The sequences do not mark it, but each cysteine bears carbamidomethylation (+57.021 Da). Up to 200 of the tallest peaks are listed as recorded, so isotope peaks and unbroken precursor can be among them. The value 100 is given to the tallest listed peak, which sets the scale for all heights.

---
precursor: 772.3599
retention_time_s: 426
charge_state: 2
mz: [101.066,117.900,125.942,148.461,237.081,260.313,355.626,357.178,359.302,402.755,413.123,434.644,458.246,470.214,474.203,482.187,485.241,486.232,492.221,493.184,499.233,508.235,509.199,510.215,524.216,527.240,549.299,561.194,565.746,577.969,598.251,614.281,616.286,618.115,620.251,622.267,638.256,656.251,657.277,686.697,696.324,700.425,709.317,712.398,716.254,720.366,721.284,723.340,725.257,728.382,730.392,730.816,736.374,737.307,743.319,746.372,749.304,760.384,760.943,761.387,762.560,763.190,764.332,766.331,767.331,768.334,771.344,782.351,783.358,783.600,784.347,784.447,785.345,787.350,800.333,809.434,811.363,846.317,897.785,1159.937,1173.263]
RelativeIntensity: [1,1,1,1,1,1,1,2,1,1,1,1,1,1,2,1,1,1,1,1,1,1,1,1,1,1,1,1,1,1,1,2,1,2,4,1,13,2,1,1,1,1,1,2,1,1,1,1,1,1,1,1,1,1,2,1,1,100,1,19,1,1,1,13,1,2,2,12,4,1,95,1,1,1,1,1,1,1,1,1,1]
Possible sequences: none found

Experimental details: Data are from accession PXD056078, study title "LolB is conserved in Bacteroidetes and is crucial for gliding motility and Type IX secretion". Taxon: Flavobacterium johnsoniae. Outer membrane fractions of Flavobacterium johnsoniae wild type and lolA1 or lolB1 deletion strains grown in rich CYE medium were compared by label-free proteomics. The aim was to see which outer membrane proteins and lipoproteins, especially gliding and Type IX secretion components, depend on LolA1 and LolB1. Proteolysis was carried out with trypsin. MS used: timsTOF Pro.